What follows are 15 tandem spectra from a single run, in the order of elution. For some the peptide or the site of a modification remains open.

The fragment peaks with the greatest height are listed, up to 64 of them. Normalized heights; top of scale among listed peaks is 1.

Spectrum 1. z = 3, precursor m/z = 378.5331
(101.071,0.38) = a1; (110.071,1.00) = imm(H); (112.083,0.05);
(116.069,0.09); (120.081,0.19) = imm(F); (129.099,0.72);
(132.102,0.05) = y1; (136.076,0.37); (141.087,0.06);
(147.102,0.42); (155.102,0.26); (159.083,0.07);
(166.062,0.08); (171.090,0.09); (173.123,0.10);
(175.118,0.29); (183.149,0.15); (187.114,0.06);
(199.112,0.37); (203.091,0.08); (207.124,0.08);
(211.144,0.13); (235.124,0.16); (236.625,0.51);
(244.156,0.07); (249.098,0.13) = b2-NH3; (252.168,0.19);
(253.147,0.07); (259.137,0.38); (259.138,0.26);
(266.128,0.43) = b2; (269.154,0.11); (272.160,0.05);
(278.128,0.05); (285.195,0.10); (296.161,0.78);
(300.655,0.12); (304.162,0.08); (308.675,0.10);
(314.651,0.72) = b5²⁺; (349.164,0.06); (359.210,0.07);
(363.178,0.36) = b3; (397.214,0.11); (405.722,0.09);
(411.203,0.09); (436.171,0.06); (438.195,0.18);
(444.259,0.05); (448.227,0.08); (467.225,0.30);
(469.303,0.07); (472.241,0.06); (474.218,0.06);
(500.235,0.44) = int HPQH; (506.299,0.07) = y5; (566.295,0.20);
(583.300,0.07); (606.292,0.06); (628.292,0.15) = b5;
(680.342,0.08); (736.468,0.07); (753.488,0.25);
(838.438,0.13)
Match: QHPQHIGGFL
Estimated confidence: very low

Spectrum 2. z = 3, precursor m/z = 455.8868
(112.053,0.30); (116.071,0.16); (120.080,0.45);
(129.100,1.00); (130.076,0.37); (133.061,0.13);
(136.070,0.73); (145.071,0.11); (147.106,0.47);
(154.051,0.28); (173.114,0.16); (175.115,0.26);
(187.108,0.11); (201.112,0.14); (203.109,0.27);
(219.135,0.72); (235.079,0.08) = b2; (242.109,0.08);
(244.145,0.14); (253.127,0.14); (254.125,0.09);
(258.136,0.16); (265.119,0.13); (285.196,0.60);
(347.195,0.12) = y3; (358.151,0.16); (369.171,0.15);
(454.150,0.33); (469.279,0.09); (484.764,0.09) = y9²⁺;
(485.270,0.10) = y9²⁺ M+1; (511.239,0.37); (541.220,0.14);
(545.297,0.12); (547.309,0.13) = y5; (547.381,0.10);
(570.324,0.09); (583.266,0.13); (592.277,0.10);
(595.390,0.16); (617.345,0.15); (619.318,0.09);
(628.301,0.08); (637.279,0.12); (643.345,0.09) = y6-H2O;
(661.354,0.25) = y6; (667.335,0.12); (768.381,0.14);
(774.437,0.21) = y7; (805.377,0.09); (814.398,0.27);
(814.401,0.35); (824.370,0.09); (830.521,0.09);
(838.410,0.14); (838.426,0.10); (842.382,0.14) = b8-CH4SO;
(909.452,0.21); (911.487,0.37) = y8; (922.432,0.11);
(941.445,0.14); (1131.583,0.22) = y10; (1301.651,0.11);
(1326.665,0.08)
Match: SM(+15.99)YGHINSLAEK
Estimated confidence: high
Modifications: oxidation on M2 | Chemical formula: C58H92N16O20S | Bonds covered: 7 of 11 | Order not fixed by the main ion series: S1-M2, S8-L9, A10-K12

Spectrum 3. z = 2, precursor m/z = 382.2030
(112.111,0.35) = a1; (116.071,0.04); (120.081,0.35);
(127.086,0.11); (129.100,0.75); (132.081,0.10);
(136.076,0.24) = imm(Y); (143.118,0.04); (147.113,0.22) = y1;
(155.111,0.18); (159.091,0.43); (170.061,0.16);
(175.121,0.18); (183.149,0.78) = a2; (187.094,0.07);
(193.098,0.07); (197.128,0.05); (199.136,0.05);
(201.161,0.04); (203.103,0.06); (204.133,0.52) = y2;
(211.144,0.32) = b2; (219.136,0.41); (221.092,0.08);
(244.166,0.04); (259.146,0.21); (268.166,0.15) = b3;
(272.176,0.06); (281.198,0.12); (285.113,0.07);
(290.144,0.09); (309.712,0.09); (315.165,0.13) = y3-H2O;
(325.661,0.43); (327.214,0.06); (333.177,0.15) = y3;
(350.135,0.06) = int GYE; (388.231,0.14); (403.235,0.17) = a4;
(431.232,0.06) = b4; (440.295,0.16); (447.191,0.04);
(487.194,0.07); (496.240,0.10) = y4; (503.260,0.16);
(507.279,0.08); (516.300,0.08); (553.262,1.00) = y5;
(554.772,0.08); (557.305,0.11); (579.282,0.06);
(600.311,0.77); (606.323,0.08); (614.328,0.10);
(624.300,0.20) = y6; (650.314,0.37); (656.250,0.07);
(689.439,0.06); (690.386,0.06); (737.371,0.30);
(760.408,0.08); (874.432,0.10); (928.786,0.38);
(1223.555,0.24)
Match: (+26.02)-LAGYEGK
Estimated confidence: low

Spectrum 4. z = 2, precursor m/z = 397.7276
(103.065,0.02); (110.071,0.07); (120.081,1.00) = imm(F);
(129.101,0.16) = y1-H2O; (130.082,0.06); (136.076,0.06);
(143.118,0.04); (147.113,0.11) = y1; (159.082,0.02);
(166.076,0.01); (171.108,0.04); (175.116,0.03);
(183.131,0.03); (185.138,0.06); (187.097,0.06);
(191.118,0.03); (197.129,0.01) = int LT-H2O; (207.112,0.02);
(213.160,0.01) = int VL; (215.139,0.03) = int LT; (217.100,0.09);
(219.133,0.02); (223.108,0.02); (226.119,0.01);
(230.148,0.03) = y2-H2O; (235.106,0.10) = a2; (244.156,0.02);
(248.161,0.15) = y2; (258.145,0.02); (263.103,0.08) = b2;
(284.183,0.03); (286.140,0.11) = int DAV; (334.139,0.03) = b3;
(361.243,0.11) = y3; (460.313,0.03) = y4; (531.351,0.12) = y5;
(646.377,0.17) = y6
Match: FDAVLTK selected as M+1
Estimated confidence: very high
Modifications: none | Chemical formula: C37H60N8O11 | Bonds covered: 6 of 6 | Order not fixed by the main ion series: none

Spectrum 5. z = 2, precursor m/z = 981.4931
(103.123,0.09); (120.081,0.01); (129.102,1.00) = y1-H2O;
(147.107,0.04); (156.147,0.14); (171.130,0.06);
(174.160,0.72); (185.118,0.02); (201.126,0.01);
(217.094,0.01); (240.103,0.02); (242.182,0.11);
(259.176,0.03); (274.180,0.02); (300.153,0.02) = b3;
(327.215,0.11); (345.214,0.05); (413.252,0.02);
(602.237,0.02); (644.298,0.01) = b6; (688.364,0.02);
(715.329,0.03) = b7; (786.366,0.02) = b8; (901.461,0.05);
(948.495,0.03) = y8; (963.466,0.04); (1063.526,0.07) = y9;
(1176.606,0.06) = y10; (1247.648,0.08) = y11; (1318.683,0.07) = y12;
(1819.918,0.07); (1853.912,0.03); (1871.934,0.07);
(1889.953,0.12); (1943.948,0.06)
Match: AIDDTQAAIDESTNELKK
Estimated confidence: high
Modifications: none | Chemical formula: C81H136N22O34 | Bonds covered: 6 of 17 | Order not fixed by the main ion series: A1-D3, D4-Q6, E11-K18

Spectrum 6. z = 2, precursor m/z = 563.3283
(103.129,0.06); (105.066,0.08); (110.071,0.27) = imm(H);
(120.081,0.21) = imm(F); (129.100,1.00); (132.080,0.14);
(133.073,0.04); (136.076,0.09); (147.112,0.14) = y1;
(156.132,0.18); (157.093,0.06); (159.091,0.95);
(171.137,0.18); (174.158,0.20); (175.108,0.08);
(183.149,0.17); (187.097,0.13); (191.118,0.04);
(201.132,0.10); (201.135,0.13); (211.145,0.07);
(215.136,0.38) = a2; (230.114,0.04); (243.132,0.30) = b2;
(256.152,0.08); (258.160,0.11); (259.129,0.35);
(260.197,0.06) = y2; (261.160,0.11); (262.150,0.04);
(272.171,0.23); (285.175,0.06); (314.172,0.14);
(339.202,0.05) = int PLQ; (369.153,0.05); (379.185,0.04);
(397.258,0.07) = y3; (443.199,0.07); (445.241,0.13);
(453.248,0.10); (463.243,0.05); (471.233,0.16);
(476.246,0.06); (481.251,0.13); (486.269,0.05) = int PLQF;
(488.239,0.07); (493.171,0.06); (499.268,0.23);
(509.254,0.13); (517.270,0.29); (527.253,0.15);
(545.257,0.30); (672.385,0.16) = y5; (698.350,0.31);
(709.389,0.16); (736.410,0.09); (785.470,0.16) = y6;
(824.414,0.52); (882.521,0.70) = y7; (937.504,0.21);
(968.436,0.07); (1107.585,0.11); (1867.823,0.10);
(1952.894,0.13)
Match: IEPLQFHLK selected as M+1
Estimated confidence: very high
Modifications: none | Chemical formula: C54H85N13O13 | Bonds covered: 6 of 8 | Order not fixed by the main ion series: I1-E2, Q5-F6

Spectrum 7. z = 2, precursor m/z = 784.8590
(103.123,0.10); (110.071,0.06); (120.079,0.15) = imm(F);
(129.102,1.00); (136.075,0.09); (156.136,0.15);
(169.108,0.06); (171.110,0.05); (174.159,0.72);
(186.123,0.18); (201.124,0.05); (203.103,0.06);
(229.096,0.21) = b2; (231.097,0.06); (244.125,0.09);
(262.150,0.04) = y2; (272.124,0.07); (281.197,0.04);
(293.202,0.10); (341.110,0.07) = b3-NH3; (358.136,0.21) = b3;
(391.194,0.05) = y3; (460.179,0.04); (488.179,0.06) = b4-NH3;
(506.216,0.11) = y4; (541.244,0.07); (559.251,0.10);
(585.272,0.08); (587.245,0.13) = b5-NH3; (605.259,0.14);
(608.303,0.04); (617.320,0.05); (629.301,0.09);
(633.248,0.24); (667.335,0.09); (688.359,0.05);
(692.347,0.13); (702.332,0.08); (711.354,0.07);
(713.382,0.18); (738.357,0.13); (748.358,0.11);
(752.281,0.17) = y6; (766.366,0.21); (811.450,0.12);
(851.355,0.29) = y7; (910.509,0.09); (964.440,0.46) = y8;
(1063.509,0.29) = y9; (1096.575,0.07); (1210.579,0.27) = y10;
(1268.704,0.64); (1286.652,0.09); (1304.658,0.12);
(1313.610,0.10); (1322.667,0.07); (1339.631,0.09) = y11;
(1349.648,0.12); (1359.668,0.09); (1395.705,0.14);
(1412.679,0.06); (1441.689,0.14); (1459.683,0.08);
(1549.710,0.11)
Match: NNEFVIVMDDESR selected as M+1
Estimated confidence: very high
Modifications: none | Chemical formula: C65H102N18O25S | Bonds covered: 9 of 12 | Order not fixed by the main ion series: M8-D9, S12-R13

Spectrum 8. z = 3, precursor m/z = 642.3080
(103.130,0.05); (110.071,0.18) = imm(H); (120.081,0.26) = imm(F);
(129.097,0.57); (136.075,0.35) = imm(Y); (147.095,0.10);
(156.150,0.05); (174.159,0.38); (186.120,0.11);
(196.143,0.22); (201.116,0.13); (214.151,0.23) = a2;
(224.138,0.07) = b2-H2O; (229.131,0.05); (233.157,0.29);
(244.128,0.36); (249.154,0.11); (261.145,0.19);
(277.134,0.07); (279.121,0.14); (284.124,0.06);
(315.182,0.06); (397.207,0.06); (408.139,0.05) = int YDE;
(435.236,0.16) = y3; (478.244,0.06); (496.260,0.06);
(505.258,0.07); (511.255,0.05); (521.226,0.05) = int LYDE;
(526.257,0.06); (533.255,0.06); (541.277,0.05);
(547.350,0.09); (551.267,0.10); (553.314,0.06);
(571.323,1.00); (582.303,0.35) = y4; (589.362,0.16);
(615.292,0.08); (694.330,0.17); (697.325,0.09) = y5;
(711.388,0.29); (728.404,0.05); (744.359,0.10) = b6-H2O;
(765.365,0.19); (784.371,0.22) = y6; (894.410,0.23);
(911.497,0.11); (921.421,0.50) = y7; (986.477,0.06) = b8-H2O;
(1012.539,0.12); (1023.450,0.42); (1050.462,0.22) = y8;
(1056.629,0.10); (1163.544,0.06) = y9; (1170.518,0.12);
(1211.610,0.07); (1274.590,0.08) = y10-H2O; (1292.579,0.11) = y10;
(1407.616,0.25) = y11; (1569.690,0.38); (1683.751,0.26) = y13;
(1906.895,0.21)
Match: QILYDELEHSDFRPY
Estimated confidence: very high
Modifications: none | Chemical formula: C88H125N21O28 | Bonds covered: 10 of 14 | Order not fixed by the main ion series: Q1-I2, L3-Y4, R13-Y15

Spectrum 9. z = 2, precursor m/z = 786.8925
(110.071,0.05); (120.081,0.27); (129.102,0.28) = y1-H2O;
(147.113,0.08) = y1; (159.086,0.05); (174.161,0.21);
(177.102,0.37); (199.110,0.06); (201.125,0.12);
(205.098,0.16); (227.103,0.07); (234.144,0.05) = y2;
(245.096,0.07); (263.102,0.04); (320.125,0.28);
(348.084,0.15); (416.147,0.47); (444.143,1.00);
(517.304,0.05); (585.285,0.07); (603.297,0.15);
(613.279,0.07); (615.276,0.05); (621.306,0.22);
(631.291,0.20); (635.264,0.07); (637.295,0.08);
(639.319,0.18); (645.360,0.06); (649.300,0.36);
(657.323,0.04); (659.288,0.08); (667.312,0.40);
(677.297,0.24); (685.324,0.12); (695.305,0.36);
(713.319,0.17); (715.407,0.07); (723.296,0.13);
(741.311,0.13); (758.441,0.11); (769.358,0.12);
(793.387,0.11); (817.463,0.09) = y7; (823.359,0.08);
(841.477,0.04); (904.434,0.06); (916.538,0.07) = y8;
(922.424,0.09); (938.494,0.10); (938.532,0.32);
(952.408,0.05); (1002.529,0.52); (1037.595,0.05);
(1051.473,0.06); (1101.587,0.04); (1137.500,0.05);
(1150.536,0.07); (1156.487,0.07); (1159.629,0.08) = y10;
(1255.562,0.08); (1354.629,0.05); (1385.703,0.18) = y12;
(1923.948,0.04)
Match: GEPENEVIEEIVSK selected as M+1
Estimated confidence: moderate

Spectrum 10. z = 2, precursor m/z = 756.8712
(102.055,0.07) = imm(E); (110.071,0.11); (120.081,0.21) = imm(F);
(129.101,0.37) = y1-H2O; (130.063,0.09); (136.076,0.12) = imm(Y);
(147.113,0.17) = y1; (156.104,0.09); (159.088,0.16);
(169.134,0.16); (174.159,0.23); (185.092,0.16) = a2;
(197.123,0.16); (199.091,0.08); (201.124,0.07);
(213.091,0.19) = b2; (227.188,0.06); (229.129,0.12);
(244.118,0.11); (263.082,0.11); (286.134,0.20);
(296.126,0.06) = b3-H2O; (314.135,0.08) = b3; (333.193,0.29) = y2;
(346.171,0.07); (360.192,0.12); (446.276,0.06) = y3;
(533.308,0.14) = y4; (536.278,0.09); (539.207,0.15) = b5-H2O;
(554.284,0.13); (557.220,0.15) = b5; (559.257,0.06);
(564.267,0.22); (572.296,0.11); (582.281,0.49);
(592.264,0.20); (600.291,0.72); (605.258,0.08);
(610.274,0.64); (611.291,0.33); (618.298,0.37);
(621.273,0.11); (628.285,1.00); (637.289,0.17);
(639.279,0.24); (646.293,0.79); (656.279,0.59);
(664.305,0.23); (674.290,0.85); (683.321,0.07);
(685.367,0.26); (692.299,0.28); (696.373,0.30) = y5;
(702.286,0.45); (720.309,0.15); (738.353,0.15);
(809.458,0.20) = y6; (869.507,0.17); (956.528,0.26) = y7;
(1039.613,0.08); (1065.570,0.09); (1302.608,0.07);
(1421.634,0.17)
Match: (+26.02)-EGTNEFIYSIWK
Estimated confidence: high
Modifications: an acetaldehyde adduct on the N-terminus | Bonds covered: 9 of 11 | Order not fixed by the main ion series: E1-G2, N4-E5

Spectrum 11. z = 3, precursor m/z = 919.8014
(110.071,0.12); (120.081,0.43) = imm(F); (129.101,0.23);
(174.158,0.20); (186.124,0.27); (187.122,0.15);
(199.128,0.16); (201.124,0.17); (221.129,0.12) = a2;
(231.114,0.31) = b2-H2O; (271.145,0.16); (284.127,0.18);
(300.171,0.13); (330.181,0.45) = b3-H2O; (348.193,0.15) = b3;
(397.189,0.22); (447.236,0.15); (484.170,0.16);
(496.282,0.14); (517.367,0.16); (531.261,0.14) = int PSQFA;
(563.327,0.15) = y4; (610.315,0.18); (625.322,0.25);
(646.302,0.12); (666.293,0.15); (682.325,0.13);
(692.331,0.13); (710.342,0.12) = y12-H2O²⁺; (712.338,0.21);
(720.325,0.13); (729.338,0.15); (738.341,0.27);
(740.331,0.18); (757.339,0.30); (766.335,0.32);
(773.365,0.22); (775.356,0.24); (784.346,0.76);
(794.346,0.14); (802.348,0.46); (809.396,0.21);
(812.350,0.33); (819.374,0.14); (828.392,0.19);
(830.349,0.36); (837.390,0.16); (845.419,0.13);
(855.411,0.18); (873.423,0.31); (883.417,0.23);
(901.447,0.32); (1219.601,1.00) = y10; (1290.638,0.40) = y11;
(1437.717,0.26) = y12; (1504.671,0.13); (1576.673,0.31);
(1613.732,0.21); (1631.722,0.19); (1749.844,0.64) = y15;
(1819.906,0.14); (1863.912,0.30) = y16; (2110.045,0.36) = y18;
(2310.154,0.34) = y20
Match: FTVVSIFVNPSQFAPSEDLDKYPR selected as M+1
Estimated confidence: high
Modifications: none | Chemical formula: C128H190N30O38 | Bonds covered: 9 of 23 | Order not fixed by the main ion series: F1-V3, S5-I6, F7-V8, P10-Q12, P15-D20, K21-R24

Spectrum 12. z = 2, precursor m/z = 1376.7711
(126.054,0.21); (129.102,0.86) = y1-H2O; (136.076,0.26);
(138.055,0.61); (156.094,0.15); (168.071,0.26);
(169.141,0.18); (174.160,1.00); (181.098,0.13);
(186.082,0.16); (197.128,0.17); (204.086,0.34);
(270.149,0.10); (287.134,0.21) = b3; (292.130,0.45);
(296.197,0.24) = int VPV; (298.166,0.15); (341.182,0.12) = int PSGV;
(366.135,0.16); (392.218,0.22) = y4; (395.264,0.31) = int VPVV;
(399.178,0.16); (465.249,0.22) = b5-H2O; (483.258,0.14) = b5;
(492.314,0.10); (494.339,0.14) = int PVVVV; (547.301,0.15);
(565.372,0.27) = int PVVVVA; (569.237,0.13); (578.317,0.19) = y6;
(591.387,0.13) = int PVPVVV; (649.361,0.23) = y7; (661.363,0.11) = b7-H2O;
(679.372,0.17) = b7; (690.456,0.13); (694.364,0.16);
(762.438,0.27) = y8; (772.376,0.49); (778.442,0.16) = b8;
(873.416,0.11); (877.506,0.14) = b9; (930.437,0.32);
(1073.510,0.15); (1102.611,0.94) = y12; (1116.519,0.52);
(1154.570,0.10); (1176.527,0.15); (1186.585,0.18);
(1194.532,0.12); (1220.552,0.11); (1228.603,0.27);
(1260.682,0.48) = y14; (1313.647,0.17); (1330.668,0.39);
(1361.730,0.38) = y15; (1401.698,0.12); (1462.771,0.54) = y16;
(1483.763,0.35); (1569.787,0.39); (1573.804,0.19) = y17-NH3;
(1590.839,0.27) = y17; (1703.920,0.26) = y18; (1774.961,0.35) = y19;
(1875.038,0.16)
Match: GQTPVPVVVVALQTTGTPSGVIASVSGTK selected as M+2
Estimated confidence: very high
Modifications: none | Chemical formula: C121H208N32O40 | Bonds covered: 16 of 28 | Order not fixed by the main ion series: G1-T3, P4-V5, P6-V7, G16-T17, P18-V21, S24-V25, S26-K29

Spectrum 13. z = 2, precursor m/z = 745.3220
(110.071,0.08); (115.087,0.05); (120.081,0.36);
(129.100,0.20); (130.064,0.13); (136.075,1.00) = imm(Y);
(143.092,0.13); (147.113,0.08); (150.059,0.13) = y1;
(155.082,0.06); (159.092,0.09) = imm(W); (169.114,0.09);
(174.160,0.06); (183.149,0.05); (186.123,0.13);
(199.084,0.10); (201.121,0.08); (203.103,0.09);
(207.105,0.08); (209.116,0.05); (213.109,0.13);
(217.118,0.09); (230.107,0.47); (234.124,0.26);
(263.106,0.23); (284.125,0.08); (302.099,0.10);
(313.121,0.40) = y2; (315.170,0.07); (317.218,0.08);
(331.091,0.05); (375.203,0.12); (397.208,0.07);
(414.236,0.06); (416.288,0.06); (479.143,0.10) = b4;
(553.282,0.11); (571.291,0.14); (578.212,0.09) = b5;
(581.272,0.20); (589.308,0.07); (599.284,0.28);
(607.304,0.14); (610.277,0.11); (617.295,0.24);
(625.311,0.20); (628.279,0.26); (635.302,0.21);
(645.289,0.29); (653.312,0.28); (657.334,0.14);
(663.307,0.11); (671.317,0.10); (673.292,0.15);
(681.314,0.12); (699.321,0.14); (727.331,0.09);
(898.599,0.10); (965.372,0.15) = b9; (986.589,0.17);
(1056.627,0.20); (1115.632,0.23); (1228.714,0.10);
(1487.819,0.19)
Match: DM(+15.99)TDVWSGGIVYM
Estimated confidence: moderate

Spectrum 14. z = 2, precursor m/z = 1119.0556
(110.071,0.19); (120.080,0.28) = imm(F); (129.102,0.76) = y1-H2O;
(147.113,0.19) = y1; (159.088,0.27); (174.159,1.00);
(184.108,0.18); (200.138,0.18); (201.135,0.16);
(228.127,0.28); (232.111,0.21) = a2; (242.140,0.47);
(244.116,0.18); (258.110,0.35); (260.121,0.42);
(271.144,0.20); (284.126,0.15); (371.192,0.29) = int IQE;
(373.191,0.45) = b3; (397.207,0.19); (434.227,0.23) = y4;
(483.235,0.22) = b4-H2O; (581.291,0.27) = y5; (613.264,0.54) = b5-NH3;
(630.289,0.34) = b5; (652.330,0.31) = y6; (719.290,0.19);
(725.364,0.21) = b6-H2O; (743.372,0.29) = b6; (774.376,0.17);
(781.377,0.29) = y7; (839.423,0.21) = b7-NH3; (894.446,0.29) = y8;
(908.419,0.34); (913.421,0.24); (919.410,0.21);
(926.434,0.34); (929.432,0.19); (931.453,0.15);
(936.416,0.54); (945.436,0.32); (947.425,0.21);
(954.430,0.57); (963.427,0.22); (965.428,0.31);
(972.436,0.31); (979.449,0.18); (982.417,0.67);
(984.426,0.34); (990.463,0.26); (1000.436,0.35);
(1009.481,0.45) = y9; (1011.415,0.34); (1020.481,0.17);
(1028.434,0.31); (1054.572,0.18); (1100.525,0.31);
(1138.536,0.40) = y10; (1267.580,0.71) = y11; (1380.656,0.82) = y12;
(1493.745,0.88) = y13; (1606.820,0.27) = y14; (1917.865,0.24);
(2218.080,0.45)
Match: QMIQEIIIEEDLEAFEASK selected as M+1
Estimated confidence: very high
Modifications: none | Chemical formula: C98H158N22O35S | Bonds covered: 13 of 18 | Order not fixed by the main ion series: Q1-I3, Q4-E5, E16-S18

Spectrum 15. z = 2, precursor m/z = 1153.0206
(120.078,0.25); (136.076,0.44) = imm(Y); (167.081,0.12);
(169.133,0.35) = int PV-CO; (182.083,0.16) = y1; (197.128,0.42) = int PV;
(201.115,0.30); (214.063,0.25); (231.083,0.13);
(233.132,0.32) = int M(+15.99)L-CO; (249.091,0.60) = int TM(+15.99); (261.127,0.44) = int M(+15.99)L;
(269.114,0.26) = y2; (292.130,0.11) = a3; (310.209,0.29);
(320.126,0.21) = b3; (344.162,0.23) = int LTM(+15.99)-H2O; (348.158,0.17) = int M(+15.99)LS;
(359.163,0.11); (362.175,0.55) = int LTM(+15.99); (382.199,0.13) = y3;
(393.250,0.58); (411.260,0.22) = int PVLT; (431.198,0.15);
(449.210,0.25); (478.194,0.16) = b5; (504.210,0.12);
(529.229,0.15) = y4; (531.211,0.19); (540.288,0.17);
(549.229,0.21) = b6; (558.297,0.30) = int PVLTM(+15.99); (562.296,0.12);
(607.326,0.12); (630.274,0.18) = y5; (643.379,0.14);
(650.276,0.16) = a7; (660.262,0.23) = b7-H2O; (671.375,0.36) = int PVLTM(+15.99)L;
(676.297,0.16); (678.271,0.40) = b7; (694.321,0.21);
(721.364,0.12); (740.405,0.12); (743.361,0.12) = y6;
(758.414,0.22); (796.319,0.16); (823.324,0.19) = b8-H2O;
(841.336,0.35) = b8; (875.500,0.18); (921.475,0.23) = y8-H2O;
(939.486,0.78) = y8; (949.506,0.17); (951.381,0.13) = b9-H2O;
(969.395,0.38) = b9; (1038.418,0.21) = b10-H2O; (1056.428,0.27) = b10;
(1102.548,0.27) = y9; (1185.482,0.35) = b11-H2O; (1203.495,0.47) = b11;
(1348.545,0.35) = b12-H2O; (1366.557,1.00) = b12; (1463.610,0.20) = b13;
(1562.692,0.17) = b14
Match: FGDSAAEYQSFYPVLTM(+15.99)LSY
Estimated confidence: very high
Modifications: oxidation on M17 | Chemical formula: C107H149N21O34S | Bonds covered: 16 of 19 | Order not fixed by the main ion series: F1-D3, S4-A5

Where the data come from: Enzyme: trypsin.